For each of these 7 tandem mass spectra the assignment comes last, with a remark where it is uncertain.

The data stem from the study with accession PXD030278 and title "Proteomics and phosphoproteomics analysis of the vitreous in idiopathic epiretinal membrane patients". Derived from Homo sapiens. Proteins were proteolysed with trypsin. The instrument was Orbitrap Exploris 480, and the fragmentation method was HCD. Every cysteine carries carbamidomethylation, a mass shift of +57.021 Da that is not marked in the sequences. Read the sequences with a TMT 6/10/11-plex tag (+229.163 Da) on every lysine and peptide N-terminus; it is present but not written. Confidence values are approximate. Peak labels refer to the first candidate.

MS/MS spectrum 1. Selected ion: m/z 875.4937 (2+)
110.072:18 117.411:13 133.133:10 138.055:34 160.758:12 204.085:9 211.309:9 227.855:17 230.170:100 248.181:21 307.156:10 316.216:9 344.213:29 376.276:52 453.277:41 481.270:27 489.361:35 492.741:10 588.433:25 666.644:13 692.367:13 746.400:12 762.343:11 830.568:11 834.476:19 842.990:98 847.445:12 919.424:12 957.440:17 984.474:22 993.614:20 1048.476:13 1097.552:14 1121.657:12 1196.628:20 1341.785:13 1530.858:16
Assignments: 110.072 = Imm-H, 230.170 = whole tag, 316.216 = a1, 344.213 = b1, 376.276 = y1, 453.277 = a2, 481.270 = b2, 489.361 = y2, 588.433 = y3, 692.367 = b4-CH4SO, 830.568 = y5, 842.990 = p-CH4SO++, 919.424 = b5, 984.474 = b6-CH4SO, 993.614 = y6, 1048.476 = b6, 1097.552 = b7-CH4SO, 1121.657 = y7, 1196.628 = b8-CH4SO
Rank 1: NHM[+15.9949]QYEIVIK picked at isotope +1 (prob. 0.99)
Mods: oxidation on M3
Monoisotopic mass: 1747.9697 Da
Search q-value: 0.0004
Neutral mass: 1748.973 Da (M+1 peak)

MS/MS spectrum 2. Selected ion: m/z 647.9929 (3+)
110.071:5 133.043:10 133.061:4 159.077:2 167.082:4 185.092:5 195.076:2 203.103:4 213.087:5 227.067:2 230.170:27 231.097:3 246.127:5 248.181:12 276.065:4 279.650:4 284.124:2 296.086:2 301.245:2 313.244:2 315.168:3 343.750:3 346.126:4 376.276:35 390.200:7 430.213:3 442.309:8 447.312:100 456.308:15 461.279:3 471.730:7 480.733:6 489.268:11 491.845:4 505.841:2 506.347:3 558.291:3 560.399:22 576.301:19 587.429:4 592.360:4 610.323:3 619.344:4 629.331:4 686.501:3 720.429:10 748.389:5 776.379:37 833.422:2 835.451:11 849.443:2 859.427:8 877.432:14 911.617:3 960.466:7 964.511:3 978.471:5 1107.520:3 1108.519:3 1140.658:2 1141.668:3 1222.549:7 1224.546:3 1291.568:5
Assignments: 133.043 = Imm-C(cam), 159.077 = int SA, 185.092 = int TT-H2O, 203.103 = int TT, 213.087 = int ET-H2O, 230.170 = whole tag, 231.097 = int ET, 276.065 = int DC, 346.126 = int TED, 376.276 = y1, 390.200 = b1, 447.312 = y2, 461.279 = a2, 489.268 = b2, 558.291 = b3-H2O, 560.399 = y3, 576.301 = b3, 629.331 = b4-H2O, 720.429 = y4, 748.389 = a5, 776.379 = b5, 835.451 = y5, 859.427 = b6-H2O, 877.432 = b6, 960.466 = b7-H2O, 964.511 = y6, 978.471 = b7, 1107.520 = b8, 1108.519 = b8 M+1, 1222.549 = b9
Rank 1: CVSAETTEDCIAK (prob. 0.99)
Mods: only the fixed ones
Monoisotopic mass: 1940.9589 Da
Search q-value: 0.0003
Neutral mass: 1940.957 Da
Specificity: one end was not made by the enzyme

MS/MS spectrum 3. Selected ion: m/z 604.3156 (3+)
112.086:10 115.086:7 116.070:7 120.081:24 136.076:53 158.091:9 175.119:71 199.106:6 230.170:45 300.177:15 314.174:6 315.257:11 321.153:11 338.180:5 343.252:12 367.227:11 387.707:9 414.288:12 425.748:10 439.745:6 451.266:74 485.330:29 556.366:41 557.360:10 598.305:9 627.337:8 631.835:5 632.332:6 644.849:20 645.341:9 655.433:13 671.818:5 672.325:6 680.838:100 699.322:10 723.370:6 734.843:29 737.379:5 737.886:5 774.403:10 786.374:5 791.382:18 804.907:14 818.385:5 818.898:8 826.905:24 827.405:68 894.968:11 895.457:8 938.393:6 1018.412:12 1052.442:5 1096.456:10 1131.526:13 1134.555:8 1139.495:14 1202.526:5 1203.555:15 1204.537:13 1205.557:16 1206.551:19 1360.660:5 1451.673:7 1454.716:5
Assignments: 112.086 = Imm-R-NH3, 120.081 = Imm-F, 136.076 = Imm-Y, 158.091 = y1-NH3, 175.119 = y1, 230.170 = whole tag, 315.257 = a1, 321.153 = y2-NH3, 338.180 = y2, 343.252 = b1, 414.288 = b2, 451.266 = y3, 485.330 = b3, 556.366 = b4, 598.305 = p-H2O+++, 655.433 = b5, 699.322 = y12++, 734.843 = y13++, 938.393 = y7-NH3, 1052.442 = y8-NH3, 1139.495 = y9-NH3, 1360.660 = b11, 1451.673 = y13-NH3
Rank 1: LAAAVSNFGYDLYR + a sodium ion in place of a proton (+21.982 Da) (site open) (prob. 0.90)
Neutral mass: 1809.925 Da

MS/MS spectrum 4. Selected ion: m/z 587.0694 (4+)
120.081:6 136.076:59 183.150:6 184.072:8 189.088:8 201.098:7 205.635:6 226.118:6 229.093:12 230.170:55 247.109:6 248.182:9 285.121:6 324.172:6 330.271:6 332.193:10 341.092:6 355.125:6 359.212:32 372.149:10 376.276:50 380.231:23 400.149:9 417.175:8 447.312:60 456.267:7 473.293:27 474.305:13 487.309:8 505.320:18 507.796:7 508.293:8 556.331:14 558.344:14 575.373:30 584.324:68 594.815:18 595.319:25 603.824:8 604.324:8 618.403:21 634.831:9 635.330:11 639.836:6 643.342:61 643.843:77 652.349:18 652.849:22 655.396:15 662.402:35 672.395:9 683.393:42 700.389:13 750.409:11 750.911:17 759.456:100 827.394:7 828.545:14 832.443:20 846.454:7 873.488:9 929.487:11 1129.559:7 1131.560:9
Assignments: nothing assigned
Rank 1: unassigned
Neutral mass: 2344.248 Da

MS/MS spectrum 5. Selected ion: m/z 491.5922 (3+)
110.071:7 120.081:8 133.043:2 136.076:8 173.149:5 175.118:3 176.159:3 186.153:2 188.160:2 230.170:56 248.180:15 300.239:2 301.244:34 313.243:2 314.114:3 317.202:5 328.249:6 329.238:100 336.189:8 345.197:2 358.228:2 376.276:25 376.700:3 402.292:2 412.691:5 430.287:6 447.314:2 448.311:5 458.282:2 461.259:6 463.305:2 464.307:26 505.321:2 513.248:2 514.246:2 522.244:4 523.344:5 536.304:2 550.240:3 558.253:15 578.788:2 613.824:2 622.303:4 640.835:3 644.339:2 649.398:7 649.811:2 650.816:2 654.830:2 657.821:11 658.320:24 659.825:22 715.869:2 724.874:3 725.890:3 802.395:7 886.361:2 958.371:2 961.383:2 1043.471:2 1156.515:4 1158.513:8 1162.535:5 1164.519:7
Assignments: nothing assigned
Rank 1: no peptide assigned
Neutral mass: 1471.755 Da

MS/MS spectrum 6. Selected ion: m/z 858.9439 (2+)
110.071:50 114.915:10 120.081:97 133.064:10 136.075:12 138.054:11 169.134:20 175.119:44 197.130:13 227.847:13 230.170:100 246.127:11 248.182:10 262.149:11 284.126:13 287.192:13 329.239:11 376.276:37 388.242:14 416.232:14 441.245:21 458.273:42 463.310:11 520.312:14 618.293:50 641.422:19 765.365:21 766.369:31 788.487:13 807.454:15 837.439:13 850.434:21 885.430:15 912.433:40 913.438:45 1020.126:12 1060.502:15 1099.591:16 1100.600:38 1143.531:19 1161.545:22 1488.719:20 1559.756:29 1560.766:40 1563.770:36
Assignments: 120.081 = Imm-F, 175.119 = y1, 230.170 = whole tag, 262.149 = y2, 287.192 = b1, 388.242 = a2, 416.232 = b2, 441.245 = y4-NH3, 458.273 = y4, 618.293 = b4, 765.365 = b5, 850.434 = p-NH3++, 912.433 = b6, 913.438 = b6 M+1, 1099.591 = y9
Rank 1: GESDFFFTVPVSR (prob. 0.99)
Mods: only the fixed ones
Monoisotopic mass: 1715.8722 Da
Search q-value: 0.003
Neutral mass: 1715.873 Da
Specificity: one end was not made by the enzyme

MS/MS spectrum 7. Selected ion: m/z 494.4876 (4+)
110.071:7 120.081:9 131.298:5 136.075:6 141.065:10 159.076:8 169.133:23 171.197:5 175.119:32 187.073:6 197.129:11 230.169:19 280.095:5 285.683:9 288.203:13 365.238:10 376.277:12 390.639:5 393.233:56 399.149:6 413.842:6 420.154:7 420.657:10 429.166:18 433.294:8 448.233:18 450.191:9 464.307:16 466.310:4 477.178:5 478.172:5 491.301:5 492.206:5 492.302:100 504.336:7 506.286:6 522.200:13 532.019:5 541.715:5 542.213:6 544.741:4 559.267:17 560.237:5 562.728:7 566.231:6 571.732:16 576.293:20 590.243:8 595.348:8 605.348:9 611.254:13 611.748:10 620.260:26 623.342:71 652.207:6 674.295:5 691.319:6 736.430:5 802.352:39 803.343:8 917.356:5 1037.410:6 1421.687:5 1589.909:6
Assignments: 136.075 = Imm-Y, 159.076 = int AD-CO, 169.133 = int PV-CO, 175.119 = y1, 187.073 = int AD, 197.129 = int PV, 230.169 = whole tag, 288.203 = y2, 365.238 = a1, 393.233 = b1, 420.657 = y6-NH3++, 429.166 = y6++, 448.233 = y3, 464.307 = a2, 492.302 = b2, 522.200 = y8++, 559.267 = y4-NH3, 562.728 = y9-H2O++, 571.732 = y9++, 576.293 = y4, 595.348 = a3, 611.254 = y10-H2O++, 611.748 = y10-NH3++, 620.260 = y10++, 623.342 = b3, 736.430 = b4
Rank 1: YVMLPVADQDQCIR and a calcium ion in place of two protons (+37.947 Da), position not fixed by the fragments (prob. 0.90)
Neutral mass: 1973.921 Da